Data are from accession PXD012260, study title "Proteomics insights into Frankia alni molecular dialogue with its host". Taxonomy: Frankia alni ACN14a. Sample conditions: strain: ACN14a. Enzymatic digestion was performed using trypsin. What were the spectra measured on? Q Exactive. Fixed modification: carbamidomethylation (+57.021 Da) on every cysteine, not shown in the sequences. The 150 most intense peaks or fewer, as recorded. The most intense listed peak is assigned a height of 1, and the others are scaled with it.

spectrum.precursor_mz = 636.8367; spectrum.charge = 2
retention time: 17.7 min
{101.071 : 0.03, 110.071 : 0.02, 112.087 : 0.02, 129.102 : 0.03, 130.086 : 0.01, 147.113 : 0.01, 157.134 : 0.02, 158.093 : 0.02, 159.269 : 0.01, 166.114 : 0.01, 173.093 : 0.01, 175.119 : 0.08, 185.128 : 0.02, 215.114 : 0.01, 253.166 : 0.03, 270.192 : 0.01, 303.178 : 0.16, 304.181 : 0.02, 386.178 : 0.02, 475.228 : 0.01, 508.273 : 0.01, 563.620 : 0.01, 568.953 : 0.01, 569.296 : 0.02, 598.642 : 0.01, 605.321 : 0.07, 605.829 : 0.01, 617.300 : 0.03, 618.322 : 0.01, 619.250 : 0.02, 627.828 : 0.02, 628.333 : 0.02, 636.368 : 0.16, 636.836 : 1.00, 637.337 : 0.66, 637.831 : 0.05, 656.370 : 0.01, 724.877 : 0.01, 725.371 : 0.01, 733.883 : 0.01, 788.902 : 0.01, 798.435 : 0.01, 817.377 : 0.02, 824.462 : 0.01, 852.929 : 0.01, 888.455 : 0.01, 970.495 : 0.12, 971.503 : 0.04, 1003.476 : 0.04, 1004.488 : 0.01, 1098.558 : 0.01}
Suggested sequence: LRSVAEAAGDAGR, probability 99%
Modifications: none | Formula: C51H89N19O19 | Error: +0.5 ppm | Matched intensity: 79% | Bond coverage: 6 of 12 | Protein: Short-chain dehydrogenase/reductase SDR (FRAAL1958, Q0RPC5) | Measured neutral mass: 1271.659 Da | Order not shown by the fragments: L1-R2, S3-V4, A5-E6, G9-D10, A11-G12
Peak annotations: precursor^2 at 636.836; precursor^2 13C at 637.337; y(3) at 303.178; b(10) at 970.495; y(1) at 175.119; b(10) 13C at 971.503; y(11) at 1003.476; b(2)-NH3 at 253.166; y(7) at 617.300; precursor-NH3^2 at 628.333; Imm-R-NH3 at 112.087; y(9) at 817.377; precursor-H2O^2 at 627.828; y(1)-NH3 at 158.093; y(3) 13C at 304.181; y(11) 13C at 1004.488; b(2) at 270.192; b(6) at 656.370; b(8) at 798.435; y(5) at 475.228; b(12) at 1098.558; y(2)-NH3 at 215.114